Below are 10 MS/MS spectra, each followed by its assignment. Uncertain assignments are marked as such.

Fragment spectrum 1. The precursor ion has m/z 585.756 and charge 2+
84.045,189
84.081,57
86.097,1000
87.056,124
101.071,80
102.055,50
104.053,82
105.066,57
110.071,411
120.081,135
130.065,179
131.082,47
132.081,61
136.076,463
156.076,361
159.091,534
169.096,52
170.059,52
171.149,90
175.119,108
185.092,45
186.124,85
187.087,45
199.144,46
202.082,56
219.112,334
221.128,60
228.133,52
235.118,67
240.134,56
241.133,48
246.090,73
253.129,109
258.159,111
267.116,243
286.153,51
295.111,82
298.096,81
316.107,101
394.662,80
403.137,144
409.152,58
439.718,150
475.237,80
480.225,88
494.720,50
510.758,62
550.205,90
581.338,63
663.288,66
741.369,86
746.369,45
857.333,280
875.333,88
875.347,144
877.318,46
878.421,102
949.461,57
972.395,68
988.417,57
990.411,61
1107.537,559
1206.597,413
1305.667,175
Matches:
#1 YMNVLFSC[Carbamidomethyl]H - 0.95
Ion assignments: 86.097 -> imm. L/I | 87.056 -> imm. N | 104.053 -> imm. M | 110.071 -> imm. H | 120.081 -> imm. F | 136.076 -> imm. Y | 156.076 -> y1 | 267.116 -> a2 | 295.111 -> b2 | 298.096 -> y2-H2O | 316.107 -> y2 | 403.137 -> y3 | 409.152 -> b3 | 550.205 -> y4 | 663.288 -> y5 | 990.411 -> y8-NH3

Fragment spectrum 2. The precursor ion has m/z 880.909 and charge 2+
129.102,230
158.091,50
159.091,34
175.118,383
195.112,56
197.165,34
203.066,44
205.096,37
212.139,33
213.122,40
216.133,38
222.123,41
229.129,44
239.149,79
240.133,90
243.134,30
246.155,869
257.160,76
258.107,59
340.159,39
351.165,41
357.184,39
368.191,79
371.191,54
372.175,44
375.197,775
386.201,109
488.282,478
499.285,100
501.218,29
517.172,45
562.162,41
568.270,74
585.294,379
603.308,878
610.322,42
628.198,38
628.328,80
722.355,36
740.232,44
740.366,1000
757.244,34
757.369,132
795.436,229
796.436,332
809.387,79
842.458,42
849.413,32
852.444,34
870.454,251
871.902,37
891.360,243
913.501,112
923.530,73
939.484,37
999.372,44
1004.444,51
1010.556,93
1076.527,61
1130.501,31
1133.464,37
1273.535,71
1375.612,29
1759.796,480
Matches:
#1 KQELEEIC[Trioxidation]HDLEAR - 0.90
Ion assignments: 158.091 -> y1-NH3 | 175.118 -> y1 | 229.129 -> y2-NH3 | 239.149 -> b2-H2O | 240.133 -> b2-NH3 | 243.134 -> internal EL | 246.155 -> y2 | 257.160 -> b2 | 258.107 -> internal QE | 357.184 -> y3-H2O | 368.191 -> b3-H2O | 371.191 -> internal QEL | 372.175 -> internal ELE | 375.197 -> y3 | 386.201 -> b3 | 488.282 -> y4 | 499.285 -> b4 | 501.218 -> internal ELEE | 517.172 -> internal IC[Trioxidation]HD | 585.294 -> y5-H2O | 603.308 -> y5 | 610.322 -> b5-H2O | 628.328 -> b5 | 722.355 -> y6-H2O | 740.366 -> y6 | 757.369 -> b6 | 842.458 -> a7 | 852.444 -> b7-H2O | 870.454 -> b7 | 871.902 -> precursor-H2O++ | 891.360 -> y7 | 1004.444 -> y8 | 1273.535 -> b10 | 1375.612 -> y11

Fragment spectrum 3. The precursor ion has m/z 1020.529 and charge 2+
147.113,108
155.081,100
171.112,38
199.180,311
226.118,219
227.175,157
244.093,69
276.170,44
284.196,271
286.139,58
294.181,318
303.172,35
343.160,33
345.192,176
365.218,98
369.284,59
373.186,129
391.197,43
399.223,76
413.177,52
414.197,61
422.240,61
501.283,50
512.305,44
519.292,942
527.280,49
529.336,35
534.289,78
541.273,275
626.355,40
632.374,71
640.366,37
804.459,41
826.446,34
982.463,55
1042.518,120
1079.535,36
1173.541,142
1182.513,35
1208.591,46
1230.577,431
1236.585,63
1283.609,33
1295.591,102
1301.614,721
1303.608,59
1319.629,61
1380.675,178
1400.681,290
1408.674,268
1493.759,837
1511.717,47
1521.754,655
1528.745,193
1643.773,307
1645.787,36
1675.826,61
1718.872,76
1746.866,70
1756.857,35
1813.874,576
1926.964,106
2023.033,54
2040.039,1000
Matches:
#1 IIGLDQVAGMSETALPGAFK plus a sodium ion in place of a proton (+21.982 Da), site not determined - 0.90
Ion assignments: 147.113 -> y1 | 155.081 -> internal PG | 171.112 -> internal IG | 199.180 -> a2 | 226.118 -> internal PGA | 227.175 -> b2 | 244.093 -> internal DQ | 276.170 -> y2-H2O | 284.196 -> b3 | 286.139 -> internal GLD | 294.181 -> y2 | 343.160 -> internal DQV | 365.218 -> y3 | 373.186 -> internal PGAF | 399.223 -> internal IGLD | 414.197 -> internal GLDQ | 422.240 -> y4 | 512.305 -> b5 | 519.292 -> y5 | 632.374 -> y6 | 640.366 -> b6 | 804.459 -> y8 | 1042.518 -> y10 | 1208.591 -> a12 | 1230.577 -> y12 | 1236.585 -> b12 | 1283.609 -> y13-H2O | 1301.614 -> y13 | 1319.629 -> b13-H2O | 1380.675 -> a14 | 1400.681 -> y14 | 1408.674 -> b14 | 1493.759 -> a15 | 1511.717 -> y15-NH3 | 1521.754 -> b15 | 1528.745 -> y15 | 1643.773 -> y16 | 1675.826 -> b17 | 1718.872 -> a18 | 1746.866 -> b18 | 1756.857 -> y17 | 1813.874 -> y18 | 1926.964 -> y19 | 2040.039 -> precursor

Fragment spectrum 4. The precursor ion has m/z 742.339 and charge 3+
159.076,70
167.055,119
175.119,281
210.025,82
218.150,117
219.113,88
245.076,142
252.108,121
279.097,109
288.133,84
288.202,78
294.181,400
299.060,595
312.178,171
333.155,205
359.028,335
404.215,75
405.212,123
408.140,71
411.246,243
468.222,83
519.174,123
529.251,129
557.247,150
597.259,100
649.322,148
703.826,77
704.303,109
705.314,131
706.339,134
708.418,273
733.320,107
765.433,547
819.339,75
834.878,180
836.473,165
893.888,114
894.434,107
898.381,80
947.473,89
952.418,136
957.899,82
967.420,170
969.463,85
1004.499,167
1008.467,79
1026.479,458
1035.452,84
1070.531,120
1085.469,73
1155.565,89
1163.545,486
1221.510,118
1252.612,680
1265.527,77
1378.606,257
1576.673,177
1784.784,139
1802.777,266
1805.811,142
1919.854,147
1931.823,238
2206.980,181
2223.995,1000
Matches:
#1 ASFNHFDKDHGGALGPEEFK with a sodium ion in place of a proton (+21.982 Da); the site is not settled - 0.90
Ion assignments: 159.076 -> b2 | 252.108 -> internal HGG | 288.133 -> b3-H2O | 294.181 -> y2 | 405.212 -> y3-H2O | 529.251 -> a5 | 557.247 -> b5 | 649.322 -> y5 | 703.826 -> y13++ | 704.303 -> b6 | 706.339 -> y6 | 819.339 -> b7 | 834.878 -> y15++ | 947.473 -> y9 | 957.899 -> b18-NH3++ | 1004.499 -> y10 | 1221.510 -> b10 | 1576.673 -> b15 | 1784.784 -> b17-H2O | 1802.777 -> b17 | 1805.811 -> y16 | 1919.854 -> y17 | 1931.823 -> b18

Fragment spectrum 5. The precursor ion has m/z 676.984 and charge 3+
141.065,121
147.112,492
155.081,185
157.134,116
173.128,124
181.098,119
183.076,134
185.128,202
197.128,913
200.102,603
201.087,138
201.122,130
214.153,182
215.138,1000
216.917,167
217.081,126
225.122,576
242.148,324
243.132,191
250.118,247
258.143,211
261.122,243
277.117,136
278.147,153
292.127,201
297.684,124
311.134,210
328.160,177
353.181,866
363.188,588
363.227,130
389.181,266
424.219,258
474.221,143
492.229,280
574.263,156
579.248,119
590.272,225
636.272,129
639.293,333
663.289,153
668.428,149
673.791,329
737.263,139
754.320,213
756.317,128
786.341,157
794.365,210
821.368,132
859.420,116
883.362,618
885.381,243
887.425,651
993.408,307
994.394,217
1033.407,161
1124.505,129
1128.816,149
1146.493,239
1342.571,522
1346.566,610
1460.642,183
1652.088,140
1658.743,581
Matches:
#1 ELQAQIAELQEDFESEK + a sodium ion in place of a proton (+21.982 Da) (site open) - 0.90
Ion assignments: 147.112 -> y1 | 157.134 -> internal IA-CO | 185.128 -> internal IA | 200.102 -> internal QA | 214.153 -> internal LQ-CO | 215.138 -> a2 | 217.081 -> internal ES | 225.122 -> b2-H2O | 242.148 -> internal LQ | 243.132 -> b2 | 258.143 -> y2-H2O | 277.117 -> internal FE | 328.160 -> internal QAQ | 353.181 -> b3-H2O | 363.188 -> y3 | 424.219 -> b4-H2O | 474.221 -> y4-H2O | 492.229 -> y4 | 639.293 -> y5 | 673.791 -> y11++ | 754.320 -> y6 | 794.365 -> y13++ | 821.368 -> y14-NH3++ | 883.362 -> y7 | 885.381 -> y15-NH3++ | 887.425 -> b8-H2O | 993.408 -> y8-H2O | 994.394 -> y8-NH3 | 1124.505 -> y9 | 1346.566 -> y11 | 1658.743 -> y14

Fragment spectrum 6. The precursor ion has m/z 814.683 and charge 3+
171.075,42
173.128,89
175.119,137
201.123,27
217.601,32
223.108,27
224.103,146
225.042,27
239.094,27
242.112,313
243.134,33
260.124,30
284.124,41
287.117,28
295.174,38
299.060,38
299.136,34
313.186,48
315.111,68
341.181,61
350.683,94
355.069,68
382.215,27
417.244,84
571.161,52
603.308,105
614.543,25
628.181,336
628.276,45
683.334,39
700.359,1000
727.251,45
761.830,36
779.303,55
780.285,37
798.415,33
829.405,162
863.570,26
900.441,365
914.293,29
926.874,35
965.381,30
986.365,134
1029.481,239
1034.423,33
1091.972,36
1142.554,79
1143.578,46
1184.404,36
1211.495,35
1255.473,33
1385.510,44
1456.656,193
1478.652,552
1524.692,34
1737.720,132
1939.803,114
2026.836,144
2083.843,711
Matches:
#1 ASTVGSSDSGDPGC[Carbamidomethyl]LEAEPGELER plus a sodium ion in place of a proton (+21.982 Da), site not determined - 0.90
Ion assignments: 173.128 -> internal TV-CO | 175.119 -> y1 | 201.123 -> internal TV | 242.112 -> b3-H2O | 243.134 -> internal LE | 260.124 -> b3 | 284.124 -> internal EPG | 315.111 -> internal PGC[Carbamidomethyl] | 341.181 -> b4-H2O | 350.683 -> y6++ | 417.244 -> y3 | 603.308 -> y5 | 628.276 -> internal PGC[Carbamidomethyl]LEA | 683.334 -> y6-NH3 | 700.359 -> y6 | 829.405 -> y7 | 900.441 -> y8 | 926.874 -> y17++ | 986.365 -> b11 | 1029.481 -> y9 | 1091.972 -> y21++ | 1142.554 -> y10 | 1456.656 -> y13 | 1737.720 -> y16 | 1939.803 -> y18 | 2026.836 -> y19 | 2083.843 -> y20

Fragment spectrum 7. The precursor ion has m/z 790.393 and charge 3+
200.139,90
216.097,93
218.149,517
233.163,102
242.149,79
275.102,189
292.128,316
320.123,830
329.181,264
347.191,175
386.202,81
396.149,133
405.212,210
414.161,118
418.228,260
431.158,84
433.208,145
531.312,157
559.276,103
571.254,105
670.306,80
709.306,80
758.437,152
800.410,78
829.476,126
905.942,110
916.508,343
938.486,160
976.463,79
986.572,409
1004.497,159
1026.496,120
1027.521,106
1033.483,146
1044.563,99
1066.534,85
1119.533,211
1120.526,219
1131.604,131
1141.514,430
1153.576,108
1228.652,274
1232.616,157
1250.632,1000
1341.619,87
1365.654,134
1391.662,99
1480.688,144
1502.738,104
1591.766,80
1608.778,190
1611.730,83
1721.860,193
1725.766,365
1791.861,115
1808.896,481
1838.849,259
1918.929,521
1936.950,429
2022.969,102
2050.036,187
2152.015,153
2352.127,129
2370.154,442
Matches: unknown

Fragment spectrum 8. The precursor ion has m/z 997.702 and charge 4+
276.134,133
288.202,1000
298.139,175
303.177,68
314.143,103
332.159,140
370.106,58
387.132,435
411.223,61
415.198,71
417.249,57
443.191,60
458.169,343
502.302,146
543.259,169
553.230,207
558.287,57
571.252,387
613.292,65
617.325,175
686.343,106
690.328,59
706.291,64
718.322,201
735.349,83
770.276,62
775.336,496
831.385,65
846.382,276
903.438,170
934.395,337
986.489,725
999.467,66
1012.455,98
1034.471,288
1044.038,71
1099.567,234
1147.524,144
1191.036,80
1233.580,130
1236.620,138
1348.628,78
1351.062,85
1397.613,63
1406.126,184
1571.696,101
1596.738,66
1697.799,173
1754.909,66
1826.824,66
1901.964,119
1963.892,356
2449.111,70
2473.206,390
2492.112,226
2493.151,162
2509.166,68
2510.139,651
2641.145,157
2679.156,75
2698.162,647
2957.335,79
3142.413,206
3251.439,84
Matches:
#1 C[Carbamidomethyl]PEALFQPSFLGMESC[Carbamidomethyl]GIHETTFNSIM[Oxidation]KC[Carbamidomethyl]D[Dehydrated]VDIR - 0.45
#2 C[Carbamidomethyl]PEALFQPSFLGMESC[Carbamidomethyl]GIHETTFNS[Dehydrated]IM[Oxidation]KC[Carbamidomethyl]DVDIR - 0.30
#3 C[Carbamidomethyl]PEALFQPSFLGMESC[Carbamidomethyl]GIHETT[Dehydrated]FNSIM[Oxidation]KC[Carbamidomethyl]DVDIR - 0.05
The site of the modification is ambiguous.
Ion assignments, assuming the first: 276.134 -> internal FQ | 288.202 -> y2 | 298.139 -> internal PEA | 332.159 -> internal PSF | 387.132 -> b3 | 411.223 -> internal PEAL | 458.169 -> b4 | 502.302 -> y4 | 543.259 -> a5 | 558.287 -> internal PEALF | 571.252 -> b5 | 690.328 -> a6 | 718.322 -> b6 | 846.382 -> b7 | 1012.455 -> b9-H2O | 1034.471 -> y8 | 1147.524 -> y19++ | 1191.036 -> y20++ | 1348.628 -> y11 | 1397.613 -> y24-NH3++ | 1406.126 -> y24++ | 1571.696 -> y27++ | 1596.738 -> y13 | 1697.799 -> y14 | 1826.824 -> y15 | 1963.892 -> y16 | 2492.112 -> y21-H2O | 2641.145 -> y22 | 2698.162 -> y23 | 3142.413 -> y27

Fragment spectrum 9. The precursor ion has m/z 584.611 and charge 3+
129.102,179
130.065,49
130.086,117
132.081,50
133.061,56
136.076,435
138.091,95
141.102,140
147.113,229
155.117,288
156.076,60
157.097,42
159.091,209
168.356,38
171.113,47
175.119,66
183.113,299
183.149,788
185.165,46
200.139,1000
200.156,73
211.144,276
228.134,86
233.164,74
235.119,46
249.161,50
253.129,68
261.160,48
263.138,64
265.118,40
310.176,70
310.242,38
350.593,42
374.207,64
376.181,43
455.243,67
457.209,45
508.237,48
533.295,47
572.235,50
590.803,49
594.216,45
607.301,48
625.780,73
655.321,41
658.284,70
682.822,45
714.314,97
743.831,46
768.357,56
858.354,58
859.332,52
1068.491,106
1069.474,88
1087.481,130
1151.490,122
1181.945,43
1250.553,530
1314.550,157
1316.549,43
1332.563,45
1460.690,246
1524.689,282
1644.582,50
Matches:
#1 NLPIYSEEIVDM[Oxidation]YK + a sodium ion in place of a proton (+21.982 Da) (site open) - 0.90
Ion assignments: 129.102 -> y1-H2O | 130.086 -> y1-NH3 | 136.076 -> imm. Y | 147.113 -> y1 | 200.139 -> a2 | 228.134 -> b2 | 310.176 -> y2 | 374.207 -> internal PIY | 457.209 -> y3 | 508.237 -> y4-CH4SO | 572.235 -> y4 | 1151.490 -> y9 | 1250.553 -> y10-CH4SO | 1314.550 -> y10 | 1460.690 -> y12-CH4SO | 1524.689 -> y12

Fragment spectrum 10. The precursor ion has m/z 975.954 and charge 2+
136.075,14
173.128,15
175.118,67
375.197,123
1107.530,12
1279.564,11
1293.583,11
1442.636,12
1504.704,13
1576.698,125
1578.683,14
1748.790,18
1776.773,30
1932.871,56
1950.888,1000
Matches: not identified

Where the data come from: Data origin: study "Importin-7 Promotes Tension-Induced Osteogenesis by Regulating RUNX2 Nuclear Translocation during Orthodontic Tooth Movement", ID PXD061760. Organism of origin: Rattus norvegicus. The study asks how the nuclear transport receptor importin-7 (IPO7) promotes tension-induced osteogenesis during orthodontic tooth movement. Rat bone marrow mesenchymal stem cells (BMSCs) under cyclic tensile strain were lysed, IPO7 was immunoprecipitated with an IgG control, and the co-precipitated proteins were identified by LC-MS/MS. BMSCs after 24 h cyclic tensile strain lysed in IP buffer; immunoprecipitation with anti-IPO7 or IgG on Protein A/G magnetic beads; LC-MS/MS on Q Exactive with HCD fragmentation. The digestion used trypsin. The instrument was Q Exactive. These are deconvoluted peaks, so an ion of higher charge, the precursor included, can appear at its 1+ m/z.